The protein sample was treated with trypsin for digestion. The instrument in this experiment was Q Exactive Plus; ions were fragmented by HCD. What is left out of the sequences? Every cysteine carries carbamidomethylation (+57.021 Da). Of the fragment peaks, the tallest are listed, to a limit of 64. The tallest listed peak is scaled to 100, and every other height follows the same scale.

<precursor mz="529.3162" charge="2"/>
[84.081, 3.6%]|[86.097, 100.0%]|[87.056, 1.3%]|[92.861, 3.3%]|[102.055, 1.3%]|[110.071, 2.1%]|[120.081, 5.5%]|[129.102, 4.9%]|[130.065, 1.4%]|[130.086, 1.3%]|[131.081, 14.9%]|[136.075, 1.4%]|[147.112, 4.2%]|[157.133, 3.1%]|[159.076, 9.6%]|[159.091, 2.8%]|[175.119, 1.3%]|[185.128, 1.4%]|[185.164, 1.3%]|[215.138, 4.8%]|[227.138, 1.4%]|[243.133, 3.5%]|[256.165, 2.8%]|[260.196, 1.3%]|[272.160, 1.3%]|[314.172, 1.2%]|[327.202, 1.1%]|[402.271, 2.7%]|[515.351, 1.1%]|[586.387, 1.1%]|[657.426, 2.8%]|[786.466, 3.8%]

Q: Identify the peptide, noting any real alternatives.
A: SAIEAAIAALK
Confidence in the match: 99%

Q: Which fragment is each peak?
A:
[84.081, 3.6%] [imm. K-NH3]|[86.097, 100.0%] [imm. L/I]|[87.056, 1.3%] [none]|[92.861, 3.3%] [none]|[102.055, 1.3%] [imm. E]|[110.071, 2.1%] [none]|[120.081, 5.5%] [none]|[129.102, 4.9%] [y1-H2O]|[130.065, 1.4%] [none]|[130.086, 1.3%] [y1-NH3]|[131.081, 14.9%] [a2]|[136.075, 1.4%] [none]|[147.112, 4.2%] [y1]|[157.133, 3.1%] [internal AI-CO]|[159.076, 9.6%] [b2]|[159.091, 2.8%] [none]|[175.119, 1.3%] [none]|[185.128, 1.4%] [internal AI]|[185.164, 1.3%] [none]|[215.138, 4.8%] [internal IE-CO]|[227.138, 1.4%] [none]|[243.133, 3.5%] [internal IE]|[256.165, 2.8%] [internal AAI]|[260.196, 1.3%] [y2]|[272.160, 1.3%] [b3]|[314.172, 1.2%] [internal AIE]|[327.202, 1.1%] [internal AAIA]|[402.271, 2.7%] [y4]|[515.351, 1.1%] [y5]|[586.387, 1.1%] [y6]|[657.426, 2.8%] [y7]|[786.466, 3.8%] [y8]

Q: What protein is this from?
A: Chaperone protein DnaK (dnaK, A0ABX6EHL0, Methylocystis rosea), residues 558 to 568.

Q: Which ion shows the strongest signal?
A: m/z 86.097 corresponds to imm. L/I, i.e. the immonium ion of leucine or isoleucine.

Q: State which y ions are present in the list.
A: y1, y2, y4, y5, y6, y7 and y8.

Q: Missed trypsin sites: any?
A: Zero missed sites.